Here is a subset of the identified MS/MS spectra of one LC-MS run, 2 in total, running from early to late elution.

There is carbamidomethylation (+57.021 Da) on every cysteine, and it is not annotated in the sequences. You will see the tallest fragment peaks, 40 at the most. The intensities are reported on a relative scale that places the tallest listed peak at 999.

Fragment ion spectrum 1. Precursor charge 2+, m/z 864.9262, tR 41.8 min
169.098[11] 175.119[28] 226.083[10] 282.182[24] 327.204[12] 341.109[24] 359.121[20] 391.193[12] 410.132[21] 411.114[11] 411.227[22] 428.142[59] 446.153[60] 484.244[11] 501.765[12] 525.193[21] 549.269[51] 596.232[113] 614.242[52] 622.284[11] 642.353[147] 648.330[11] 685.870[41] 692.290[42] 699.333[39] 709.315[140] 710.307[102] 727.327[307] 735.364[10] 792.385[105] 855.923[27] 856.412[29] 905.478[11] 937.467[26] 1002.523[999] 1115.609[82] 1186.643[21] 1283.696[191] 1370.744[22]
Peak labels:
ion	m/z
internal PA	169.098
y1	175.119
b2-H2O	226.083
internal PAL	282.182
b3-H2O	341.109
b3	359.121
y3	391.193
b4-H2O	428.142
b4	446.153
y10 2+	501.765
b5-H2O	525.193
y5	549.269
b6-H2O	596.232
b6	614.242
y13 2+	642.353
y6	648.330
y14 2+	685.870
a7	699.333
b7-H2O	709.315
b7-NH3	710.307
b7	727.327
y7	735.364
y8	792.385
precursor-H2O 2+	855.923
precursor-NH3 2+	856.412
y9	905.478
b9	937.467
y10	1002.523
y11	1115.609
y12	1186.643
y13	1283.696
y14	1370.744
Proposed sequence: ENN(deam)SPALPIGSVSATDR (0.85); EN(deam)NSPALPIGSVSATDR (0.15)
Same sequence; the site is what is uncertain.
Modifications: deamidation on N3
Calculated monoisotopic mass: 1727.8326 Da
Error: +3.0 ppm
Explained intensity: 96%
Protein's organism: Homo sapiens

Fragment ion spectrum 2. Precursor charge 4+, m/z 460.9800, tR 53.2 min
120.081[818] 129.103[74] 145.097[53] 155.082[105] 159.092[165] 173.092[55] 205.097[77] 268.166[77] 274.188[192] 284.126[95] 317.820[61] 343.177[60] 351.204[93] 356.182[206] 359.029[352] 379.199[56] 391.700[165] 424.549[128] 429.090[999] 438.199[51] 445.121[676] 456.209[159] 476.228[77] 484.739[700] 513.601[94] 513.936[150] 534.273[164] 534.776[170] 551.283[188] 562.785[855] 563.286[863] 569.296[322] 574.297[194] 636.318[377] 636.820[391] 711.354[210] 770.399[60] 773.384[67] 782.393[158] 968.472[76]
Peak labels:
ion	m/z
imm. F	120.081
a2	145.097
b2-H2O	155.082
imm. W	159.092
b2	173.092
internal FG	205.097
internal PGL	268.166
y2	274.188
b3-H2O	284.126
internal GVW	343.177
y6 2+	356.182
y7 2+	391.700
y11 3+	424.549
b5-H2O	438.199
b5	456.209
y8-NH3 2+	476.228
y8 2+	484.739
y14 3+	513.601
y14 3+ M+1	513.936
y9 2+	534.273
y9 2+ M+1	534.776
b6-H2O	551.283
y10 2+	562.785
y10 2+ M+1	563.286
b6	569.296
y5	574.297
y11 2+	636.318
y11 2+ M+1	636.820
y6	711.354
b8	773.384
y7	782.393
y8	968.472
Proposed sequence: ATEPGLFGVWAHNGEVR isolated at M+1 (0.90)
Modifications: none
Calculated monoisotopic mass: 1838.9064 Da
Explained intensity: 76%

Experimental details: The sample was obtained from Homo sapiens. Proteins were subjected to digestion with trypsin. The experiment used HCD for fragmentation.